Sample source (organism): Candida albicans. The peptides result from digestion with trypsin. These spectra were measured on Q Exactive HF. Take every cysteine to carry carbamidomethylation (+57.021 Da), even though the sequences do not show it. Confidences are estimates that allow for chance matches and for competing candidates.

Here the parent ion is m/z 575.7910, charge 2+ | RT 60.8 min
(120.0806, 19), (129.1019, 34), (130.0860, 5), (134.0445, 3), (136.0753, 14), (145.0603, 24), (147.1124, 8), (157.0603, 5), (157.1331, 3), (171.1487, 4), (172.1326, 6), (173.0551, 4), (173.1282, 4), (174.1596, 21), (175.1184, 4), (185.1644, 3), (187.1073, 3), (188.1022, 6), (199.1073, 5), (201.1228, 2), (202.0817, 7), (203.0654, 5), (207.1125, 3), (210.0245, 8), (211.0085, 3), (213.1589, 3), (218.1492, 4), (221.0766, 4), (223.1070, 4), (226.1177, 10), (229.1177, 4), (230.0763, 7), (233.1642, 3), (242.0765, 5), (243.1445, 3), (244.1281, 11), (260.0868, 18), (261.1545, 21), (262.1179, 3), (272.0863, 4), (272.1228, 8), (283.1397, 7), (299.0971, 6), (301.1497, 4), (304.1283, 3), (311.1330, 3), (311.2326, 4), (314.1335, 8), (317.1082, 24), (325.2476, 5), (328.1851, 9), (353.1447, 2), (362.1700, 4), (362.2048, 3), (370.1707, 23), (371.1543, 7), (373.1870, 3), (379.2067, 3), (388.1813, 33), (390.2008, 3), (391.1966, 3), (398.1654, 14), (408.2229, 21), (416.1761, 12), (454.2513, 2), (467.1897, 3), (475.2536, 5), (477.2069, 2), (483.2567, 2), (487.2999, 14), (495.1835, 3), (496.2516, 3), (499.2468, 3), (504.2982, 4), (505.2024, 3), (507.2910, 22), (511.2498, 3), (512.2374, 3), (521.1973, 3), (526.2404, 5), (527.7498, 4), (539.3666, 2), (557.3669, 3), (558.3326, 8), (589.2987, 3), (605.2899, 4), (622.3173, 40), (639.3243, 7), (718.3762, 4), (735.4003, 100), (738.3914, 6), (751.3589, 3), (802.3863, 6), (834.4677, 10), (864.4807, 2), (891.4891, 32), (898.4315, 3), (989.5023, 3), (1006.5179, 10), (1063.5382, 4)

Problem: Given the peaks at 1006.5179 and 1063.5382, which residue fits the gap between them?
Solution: Gap of 57.0203 observed, consistent with residue mass 57.0215 for glycine (G).

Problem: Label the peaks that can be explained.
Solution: y1 at 147.1124, y2 at 261.1545, y3 at 408.2229, y4 at 507.2910, y5 at 622.3173, y6 at 735.4003, y7 at 834.4677, y8 at 891.4891, y9 at 1006.5179, y10 at 1063.5382, b2 at 145.0603, b3 at 260.0868, b4 at 317.1082, b5 at 416.1761, y1-H2O at 129.1019, y1-NH3 at 130.0860, y2-H2O at 243.1445, y2-NH3 at 244.1281, y3-NH3 at 391.1966, y5-NH3 at 605.2899, y6-NH3 at 718.3762, b3-H2O at 242.0765, b4-H2O at 299.0971, b5-H2O at 398.1654, b6-H2O at 511.2498, a5 at 388.1813, internal GD at 173.0551, internal VL-CO at 185.1644, internal LD-CO at 201.1228, internal VL at 213.1589, internal LD at 229.1177, internal GDG at 230.0763, internal FN at 262.1179, internal DGV at 272.1228, internal VLD at 328.1851, internal DVF at 362.1700, internal LDVF at 475.2536, imm(F) at 120.0806

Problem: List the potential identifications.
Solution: SGDGVLDVFNK
Reliability: near certain, 99%

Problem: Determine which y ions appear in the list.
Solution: y1, y2, y3, y4, y5, y6, y7, y8, y9 and y10.

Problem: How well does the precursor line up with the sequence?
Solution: Theory gives m/z 575.7906; the error is then +0.7 ppm.

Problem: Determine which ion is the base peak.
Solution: m/z 735.4003 is y6: the last 6 residues (LDVFNK), charge 1+.

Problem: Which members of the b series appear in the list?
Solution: b2, b3, b4 and b5.